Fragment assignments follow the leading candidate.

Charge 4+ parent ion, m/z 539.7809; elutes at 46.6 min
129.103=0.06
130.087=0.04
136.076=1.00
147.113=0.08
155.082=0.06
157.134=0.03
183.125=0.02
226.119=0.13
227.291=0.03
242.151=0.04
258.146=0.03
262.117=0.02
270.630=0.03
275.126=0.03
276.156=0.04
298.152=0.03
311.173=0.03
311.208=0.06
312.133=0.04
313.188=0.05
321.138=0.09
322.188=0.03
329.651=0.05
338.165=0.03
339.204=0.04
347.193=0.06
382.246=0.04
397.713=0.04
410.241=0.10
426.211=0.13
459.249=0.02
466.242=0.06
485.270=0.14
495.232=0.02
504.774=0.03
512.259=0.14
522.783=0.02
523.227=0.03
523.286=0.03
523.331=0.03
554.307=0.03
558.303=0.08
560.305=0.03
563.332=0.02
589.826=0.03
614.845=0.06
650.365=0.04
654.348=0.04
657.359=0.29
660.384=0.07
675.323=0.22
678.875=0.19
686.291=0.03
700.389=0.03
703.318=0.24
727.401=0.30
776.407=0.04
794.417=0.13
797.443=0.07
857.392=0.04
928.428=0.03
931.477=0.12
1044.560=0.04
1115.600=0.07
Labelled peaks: 147.11: y1, 276.16: y2, 347.19: y3, 560.31: y5, 657.36: y6, 794.42: y7, 397.71: y7++, 931.48: y8, 466.24: y8++, 1044.56: y9, 522.78: y9++, 1115.60: y10, 558.30: y10++, 614.85: y11++, 650.37: y12++, 678.88: y13++, 727.40: y14++, 485.27: y14+++, 183.13: b1, 298.15: b2, 426.21: b3, 270.63: b4++, 703.32: b5, 857.39: b7, 928.43: b8, 129.10: y1-H2O, 130.09: y1-NH3, 258.15: y2-H2O, 776.41: y7-H2O, 523.23: b4-NH3, 262.12: b4-NH3++, 686.29: b5-NH3, 512.26: b9-H2O++, 675.32: a5, 155.08: int(PG), 226.12: int(PGA), 242.15: int(GAI), 275.13: int(HH), 311.17: int(PNV), 313.19: int(GAIA), 322.19: int(AIH), 339.20: int(PGAI), 410.24: int(PGAIA), 459.25: int(AIHH), 136.08: imm Y, 523.29: y9++ isotope
Ranked matches:
1. (+26.02)-RDQNYPGAIAIHHPNVAEK (prob. 0.85)
2. something unlisted (prob. 0.15)
Monoisotopic mass: 2155.0923 Da
Mass error: +1.0 ppm
Share of listed intensity explained: 86%
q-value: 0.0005

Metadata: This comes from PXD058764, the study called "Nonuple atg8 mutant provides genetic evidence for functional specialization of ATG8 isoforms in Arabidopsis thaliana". Organism: Arabidopsis thaliana. Experimental condition: strain: Col-0; material: seedlings, 7-day-old; extract: streptavidin pull-down of biotinylated proteins, on-bead trypsin digest. Proteolysis was carried out with trypsin. Which instrument and fragmentation? Orbitrap Exploris 480 and HCD.